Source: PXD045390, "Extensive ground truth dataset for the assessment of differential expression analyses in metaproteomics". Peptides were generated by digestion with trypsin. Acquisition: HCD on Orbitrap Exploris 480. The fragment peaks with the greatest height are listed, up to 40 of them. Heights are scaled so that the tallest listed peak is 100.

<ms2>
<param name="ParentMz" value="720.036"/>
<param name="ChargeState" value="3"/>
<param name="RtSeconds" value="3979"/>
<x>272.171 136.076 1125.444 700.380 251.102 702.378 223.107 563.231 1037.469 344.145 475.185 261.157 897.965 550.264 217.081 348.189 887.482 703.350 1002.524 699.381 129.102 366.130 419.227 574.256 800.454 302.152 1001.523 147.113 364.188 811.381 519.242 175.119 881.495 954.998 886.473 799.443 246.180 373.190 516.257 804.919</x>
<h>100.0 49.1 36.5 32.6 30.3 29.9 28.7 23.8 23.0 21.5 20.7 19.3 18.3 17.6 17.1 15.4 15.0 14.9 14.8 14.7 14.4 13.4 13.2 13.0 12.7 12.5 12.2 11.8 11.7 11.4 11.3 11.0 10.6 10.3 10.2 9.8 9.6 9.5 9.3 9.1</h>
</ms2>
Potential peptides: {"SYIWELENKNPPRPSAEK": "90%"}
Modified residues: none
Chemical formula: C97H148N26O30
Bond coverage: 5 of 17
Order taken from the database: S1-Y2, E5-N10, P11-E17
Assignments:
immonium Y 136.076
b2 251.102
a2 223.107
y15²⁺ 897.965
b4 550.264
y1-H2O 129.102
y1 147.113
b3 364.188
y8 881.495
y14²⁺ 804.919